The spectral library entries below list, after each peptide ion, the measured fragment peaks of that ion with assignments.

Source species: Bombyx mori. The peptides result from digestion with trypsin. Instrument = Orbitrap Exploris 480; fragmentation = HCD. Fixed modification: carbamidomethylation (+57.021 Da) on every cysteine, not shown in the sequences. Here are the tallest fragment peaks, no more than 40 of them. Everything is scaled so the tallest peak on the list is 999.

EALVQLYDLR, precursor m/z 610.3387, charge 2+
[129.102,158]
[130.066,87]
[130.087,98]
[136.076,423] (immonium Y)
[147.113,194]
[155.082,154]
[157.097,178]
[159.092,86]
[173.092,330] (a2)
[175.119,315] (y1)
[183.077,197] (b2-H2O)
[185.093,107]
[185.165,184] (internal LV-CO)
[199.181,115]
[200.140,121] (internal VQ-CO)
[201.087,789] (b2)
[213.160,86] (internal LV)
[226.119,130]
[228.135,181] (internal VQ)
[230.078,98]
[268.165,86]
[288.204,947] (y2)
[296.162,156] (b3-H2O)
[314.172,348] (b3)
[355.071,149]
[367.236,109]
[384.188,108]
[395.224,115]
[403.231,122] (y3)
[446.298,83]
[566.295,304] (y4)
[679.379,492] (y5)
[724.388,155]
[789.426,173] (y6-H2O)
[790.414,315] (y6-NH3)
[807.438,999] (y6)
[837.474,136]
[906.507,636] (y7)
[1019.579,228]
[1020.597,94]
Posterior probability: 99%

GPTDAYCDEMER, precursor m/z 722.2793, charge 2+
[155.082,512] (b2)
[171.113,95] (internal PT-CO)
[175.119,300] (y1)
[181.098,82] (internal PT-H2O)
[199.072,44] (internal TD-H2O)
[199.108,80] (internal PT)
[210.125,104]
[211.108,82]
[217.082,65] (internal TD)
[228.134,69] (a3)
[238.119,137] (b3-H2O)
[245.129,51]
[256.129,201] (b3)
[270.108,113]
[296.125,72] (internal PTD-H2O)
[304.162,59] (y2)
[314.136,174] (internal PTD)
[325.150,55]
[327.130,50]
[353.146,155] (b4-H2O)
[371.156,229] (b4)
[385.171,54] (internal PTDA)
[396.189,49]
[405.107,50] (internal CDE)
[414.198,67] (a5)
[424.185,113] (b5-H2O)
[435.203,153] (y3)
[442.194,95] (b5)
[564.245,301] (y4)
[658.357,40]
[679.273,234] (y5)
[822.269,44]
[839.304,800] (y6)
[1002.367,999] (y7)
[1073.405,648] (y8)
[1188.432,616] (y9)
[1190.411,57]
[1271.473,58] (y10-H2O)
[1289.480,529] (y10)
[1299.466,47]
Posterior probability: 99%

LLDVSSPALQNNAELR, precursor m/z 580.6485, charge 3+
[157.134,327] (internal AL-CO)
[159.093,146]
[169.097,350] (internal PA)
[175.119,596] (y1)
[185.129,399] (internal AL)
[187.108,429] (internal VS)
[199.181,960] (a2)
[215.102,192] (internal DV)
[227.176,330] (b2)
[242.150,136] (internal LQ)
[249.160,156]
[256.131,147] (internal SPA)
[282.182,168] (internal PAL)
[284.123,130]
[288.203,413] (y2)
[342.203,457] (b3)
[345.220,123]
[417.248,175] (y3)
[432.258,241]
[488.284,274] (y4)
[516.294,454]
[547.287,162]
[563.306,221] (y10++)
[597.326,130] (b6-H2O)
[602.327,329] (y5)
[615.351,226]
[699.344,185] (y6-NH3)
[700.403,379]
[716.370,999] (y6)
[728.373,207]
[783.429,117] (b8)
[813.438,208]
[827.404,435] (y7-NH3)
[844.429,762] (y7)
[877.427,372]
[912.496,127]
[957.515,311] (y8)
[976.495,164]
[1028.558,171] (y9)
[1125.603,302] (y10)
Posterior probability: 99%

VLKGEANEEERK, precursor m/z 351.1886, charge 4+
[147.113,294] (y1)
[159.077,378] (internal GE-CO)
[163.104,115]
[175.119,245]
[185.165,153] (a2)
[187.071,629] (internal GE)
[199.181,352]
[258.109,132] (internal GEA)
[272.147,167] (y4-H2O++)
[286.112,165]
[303.213,274] (y2)
[304.163,171]
[305.113,168]
[305.609,146]
[314.120,447]
[336.670,186] (y5-H2O++)
[370.197,144]
[391.525,146]
[402.695,155] (y6++)
[432.257,364] (y3)
[438.217,250] (y7++)
[440.125,120]
[458.136,178]
[475.264,384]
[483.220,129]
[522.739,237] (y9-NH3++)
[531.247,999] (y9++)
[543.290,143] (y4-H2O)
[561.300,574] (y4)
[586.292,136] (y10-H2O++)
[586.786,207] (y10-NH3++)
[588.348,195]
[595.297,504] (y10++)
[672.328,230] (y5-H2O)
[690.340,445] (y5)
[787.362,150] (y6-NH3)
[804.385,333] (y6)
[858.397,154] (y7-NH3)
[875.415,364] (y7)
[1061.484,164] (y9)
Posterior probability: 99%